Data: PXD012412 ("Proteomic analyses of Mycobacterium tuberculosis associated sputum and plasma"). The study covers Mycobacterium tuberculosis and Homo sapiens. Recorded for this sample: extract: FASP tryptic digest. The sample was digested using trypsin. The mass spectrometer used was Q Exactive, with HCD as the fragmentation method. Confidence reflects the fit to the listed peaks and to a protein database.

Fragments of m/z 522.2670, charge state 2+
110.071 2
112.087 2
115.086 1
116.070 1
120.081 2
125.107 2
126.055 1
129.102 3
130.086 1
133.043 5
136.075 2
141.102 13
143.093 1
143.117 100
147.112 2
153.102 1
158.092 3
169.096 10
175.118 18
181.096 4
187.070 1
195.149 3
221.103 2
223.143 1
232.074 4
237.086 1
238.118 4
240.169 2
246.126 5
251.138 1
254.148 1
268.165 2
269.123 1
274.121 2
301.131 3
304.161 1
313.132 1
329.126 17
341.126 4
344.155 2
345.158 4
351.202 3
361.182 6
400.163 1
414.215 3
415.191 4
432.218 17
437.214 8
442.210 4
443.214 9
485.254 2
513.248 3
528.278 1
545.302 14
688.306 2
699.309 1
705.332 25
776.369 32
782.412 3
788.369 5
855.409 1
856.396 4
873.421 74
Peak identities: 112.09: imm R-NH3, 133.04: imm C(cam), 141.10: int. PA-CO, 143.12: a1, 158.09: y1-NH3, 169.10: int. PA, 175.12: y1, 187.07: int. GE, 232.07: int. AC(cam), 240.17: a2, 246.13: int. C(cam)I-CO, 268.17: b2, 274.12: int. C(cam)I, 304.16: y2, 329.13: int. PAC(cam), 344.16: y3-NH3, 345.16: int. AC(cam)I, 361.18: y3, 415.19: y4-NH3, 432.22: y4, 437.21: y8^2, 442.21: int. PAC(cam)I, 513.25: int. PAC(cam)IA, 528.28: y5-NH3, 545.30: y5, 688.31: y6-NH3, 705.33: y6, 776.37: y7, 855.41: y8-H2O, 856.40: y8-NH3, 873.42: y8
Best candidate: (cam)-IPAC(cam)IAGER (prob. 90%)
PTMs: carbamidomethylation on the N-terminus and carbamidomethylation on C4
Mass error: -3.4 ppm
Share of listed intensity explained: 84%
Cleavages seen: 8 of 8
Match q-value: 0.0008
Observed mass: 1042.519 Da